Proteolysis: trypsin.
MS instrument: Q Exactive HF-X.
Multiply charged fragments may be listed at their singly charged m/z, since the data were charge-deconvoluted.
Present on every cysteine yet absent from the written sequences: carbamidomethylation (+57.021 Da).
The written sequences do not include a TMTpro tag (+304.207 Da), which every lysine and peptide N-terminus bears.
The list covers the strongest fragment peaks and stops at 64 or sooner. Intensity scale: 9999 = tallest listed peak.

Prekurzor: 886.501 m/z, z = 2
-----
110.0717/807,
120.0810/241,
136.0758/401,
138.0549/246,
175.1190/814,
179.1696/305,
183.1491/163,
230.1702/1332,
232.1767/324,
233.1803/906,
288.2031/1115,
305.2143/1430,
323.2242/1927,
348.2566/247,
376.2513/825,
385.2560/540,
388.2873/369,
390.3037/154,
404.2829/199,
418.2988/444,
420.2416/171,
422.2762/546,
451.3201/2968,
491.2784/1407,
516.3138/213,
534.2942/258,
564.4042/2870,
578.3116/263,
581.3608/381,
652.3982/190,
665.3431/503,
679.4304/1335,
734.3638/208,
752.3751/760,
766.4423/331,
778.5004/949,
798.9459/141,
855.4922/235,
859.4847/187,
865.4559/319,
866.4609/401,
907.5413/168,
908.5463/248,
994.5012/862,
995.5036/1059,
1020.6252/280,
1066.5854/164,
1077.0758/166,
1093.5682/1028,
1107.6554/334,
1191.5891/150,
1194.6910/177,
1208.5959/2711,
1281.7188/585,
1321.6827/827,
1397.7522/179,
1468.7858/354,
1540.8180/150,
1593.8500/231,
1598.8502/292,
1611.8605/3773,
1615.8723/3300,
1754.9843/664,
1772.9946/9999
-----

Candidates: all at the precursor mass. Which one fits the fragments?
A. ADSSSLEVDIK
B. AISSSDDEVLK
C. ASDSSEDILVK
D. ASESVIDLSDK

A - ADSSSLEVDIK. Count the b and y ions that match: 19 for A, 7 for B, 9 for C and 3 for D.

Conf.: confident
Annotated peaks: 451.3201 (y(1)); 564.4042 (y(2)); 679.4304 (y(3)); 778.5004 (y(4)); 907.5413 (y(5)); 1020.6252 (y(6)); 1107.6554 (y(7)); 1194.6910 (y(8)); 1281.7188 (y(9)); 376.2513 (b(1)); 491.2784 (b(2)); 578.3116 (b(3)); 665.3431 (b(4)); 752.3751 (b(5)); 865.4559 (b(6)); 994.5012 (b(7)); 1093.5682 (b(8)); 1208.5959 (b(9)); 1321.6827 (b(10)); 734.3638 (b(5)-H2O); 348.2566 (a(1)); 305.2143 (cleaved tag); 995.5036 (b(7) isotope)